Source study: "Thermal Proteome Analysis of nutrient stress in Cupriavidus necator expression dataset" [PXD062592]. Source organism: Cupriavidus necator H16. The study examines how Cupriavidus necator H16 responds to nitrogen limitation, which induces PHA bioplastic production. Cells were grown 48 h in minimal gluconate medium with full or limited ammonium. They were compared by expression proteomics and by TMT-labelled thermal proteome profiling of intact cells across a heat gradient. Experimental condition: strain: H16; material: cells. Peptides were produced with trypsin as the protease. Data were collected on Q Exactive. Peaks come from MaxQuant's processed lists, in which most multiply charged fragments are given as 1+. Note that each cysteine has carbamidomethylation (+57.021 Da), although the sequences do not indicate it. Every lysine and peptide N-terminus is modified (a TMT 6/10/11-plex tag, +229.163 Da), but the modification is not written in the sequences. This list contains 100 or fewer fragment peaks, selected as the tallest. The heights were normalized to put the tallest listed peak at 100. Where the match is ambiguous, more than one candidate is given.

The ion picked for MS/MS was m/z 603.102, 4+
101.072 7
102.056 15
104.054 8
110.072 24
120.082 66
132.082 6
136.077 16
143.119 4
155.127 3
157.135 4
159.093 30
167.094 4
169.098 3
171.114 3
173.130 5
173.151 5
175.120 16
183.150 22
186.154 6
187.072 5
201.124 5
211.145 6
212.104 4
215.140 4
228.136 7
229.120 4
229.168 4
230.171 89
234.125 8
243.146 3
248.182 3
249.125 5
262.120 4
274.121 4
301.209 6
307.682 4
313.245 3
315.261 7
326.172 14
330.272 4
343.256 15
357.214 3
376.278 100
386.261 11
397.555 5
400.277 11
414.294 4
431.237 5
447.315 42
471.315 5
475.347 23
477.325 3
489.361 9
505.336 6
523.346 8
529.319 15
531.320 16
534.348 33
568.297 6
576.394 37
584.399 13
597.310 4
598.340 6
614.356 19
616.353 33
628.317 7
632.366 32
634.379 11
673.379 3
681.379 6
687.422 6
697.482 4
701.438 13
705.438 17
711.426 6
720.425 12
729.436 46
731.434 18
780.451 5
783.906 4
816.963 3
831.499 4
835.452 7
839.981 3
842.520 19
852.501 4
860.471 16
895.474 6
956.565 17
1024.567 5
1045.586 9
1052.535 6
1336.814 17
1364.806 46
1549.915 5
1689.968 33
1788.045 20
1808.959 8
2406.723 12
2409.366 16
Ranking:
#1 LGMTVEFKPIDWSAK [99%]
Theoretical neutral mass: 2408.3746 Da; Intensity explained: 55%; Bonds covered: 12 of 14; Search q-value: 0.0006; Source protein: ABC-type transporter, periplasmic component: PAAT family (H16_A3310, Q0K6J2); Protein positions: 71-85; Neutral mass: 2408.379 Da; Stretches of unproven order: F7-K8, P9-I10
Peak labels: 102.056 (imm(E)), 104.054 (imm(M)), 120.082 (imm(F)), 159.093 (imm(W)), 173.130 (int TV-CO), 183.150 (int PI-CO), 201.124 (int TV), 211.145 (int PI), 229.120 (int VE), 230.171 (intact tag), 274.121 (int WS), 315.261 (a1+), 326.172 (int PID), 343.256 (b1+), 376.278 (y1+), 400.277 (b2+), 447.315 (y2+), 505.336 (int FK), 531.320 (b3+), 534.348 (y3+), 614.356 (b4-H2O+), 632.366 (b4+), 634.379 (int EFK), 720.425 (y4+), 731.434 (b5+), 835.452 (y5+), 839.981 (y10++), 860.471 (b6+), 1045.586 (y7+), 1336.814 (a8+), 1364.806 (b8+), 1549.915 (y9+), 1689.968 (b11+)